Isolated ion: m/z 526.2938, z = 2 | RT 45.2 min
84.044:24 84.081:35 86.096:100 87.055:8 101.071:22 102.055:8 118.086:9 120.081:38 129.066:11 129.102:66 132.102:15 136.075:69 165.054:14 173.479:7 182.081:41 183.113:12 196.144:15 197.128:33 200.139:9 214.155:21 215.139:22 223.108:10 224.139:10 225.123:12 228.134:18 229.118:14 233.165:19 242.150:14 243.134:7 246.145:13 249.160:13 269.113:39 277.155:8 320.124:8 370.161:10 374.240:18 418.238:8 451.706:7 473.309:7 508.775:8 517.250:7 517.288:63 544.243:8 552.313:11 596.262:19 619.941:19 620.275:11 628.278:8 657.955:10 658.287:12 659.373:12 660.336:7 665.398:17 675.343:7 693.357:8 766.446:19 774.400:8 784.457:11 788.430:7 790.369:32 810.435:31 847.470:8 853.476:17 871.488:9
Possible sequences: {"QLSSYVKQV": "99%"}
Modifications: none; Mass error: +2.0 ppm; Explained intensity: 42%; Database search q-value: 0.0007; Source protein: LETM1 domain-containing protein LETM2, mitochondrial (LETM2, Q2VYF4); Species: Homo sapiens; Residues the ladder does not order: Q1-L2, S3-Y5
What each peak is: 84.044 is Imm-Q-NH3; 84.081 is Imm-K-NH3; 86.096 is Imm-L/I; 101.071 is a1+; 118.086 is y1+; 136.075 is Imm-Y; 214.155 is a2+; 224.139 is b2-H2O+; 225.123 is b2-NH3+; 228.134 is y2-H2O+; 229.118 is y2-NH3+; 242.150 is b2+; 246.145 is y2+; 374.240 is y3+; 473.309 is y4+; 517.288 is precursor-H2O++; 660.336 is b6-H2O+; 788.430 is b7-H2O+; 810.435 is y7+

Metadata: The sample comes from Homo sapiens. Conditions of this sample: run type: fraction series; strain: SK-N-MC expressing HLA-A*02:01; material: cells; health: Ewing sarcoma; treatment: interferon gamma; dose: 100 IU/mL; time: 24 h; extract: HLA class I peptides (bb7.2 immunoprecipitation); fraction: 5. The peptides were measured without protease digestion. Instrument and fragmentation method: Orbitrap Fusion, HCD.